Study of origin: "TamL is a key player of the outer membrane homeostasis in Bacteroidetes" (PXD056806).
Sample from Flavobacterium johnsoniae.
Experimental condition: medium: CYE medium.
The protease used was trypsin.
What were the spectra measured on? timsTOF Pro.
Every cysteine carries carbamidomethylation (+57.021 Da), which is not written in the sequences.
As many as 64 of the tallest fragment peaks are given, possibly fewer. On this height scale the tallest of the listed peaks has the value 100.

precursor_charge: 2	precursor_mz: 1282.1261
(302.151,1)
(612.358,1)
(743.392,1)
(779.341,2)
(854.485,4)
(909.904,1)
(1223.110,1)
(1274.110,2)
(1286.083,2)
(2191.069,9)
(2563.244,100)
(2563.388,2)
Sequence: GMLAPGITLPGSFGQSAAQTNSGNMR
Probability correct: 0.60
Lower-ranked matches: none
Neutral mass: 2562.238 Da
Identified fragments:
(302.151,1) b3
(612.358,1) unassigned
(743.392,1) unassigned
(779.341,2) y7
(854.485,4) b9
(909.904,1) unassigned
(1223.110,1) unassigned
(1274.110,2) unassigned
(1286.083,2) unassigned
(2191.069,9) y22
(2563.244,100) precursor
(2563.388,2) unassigned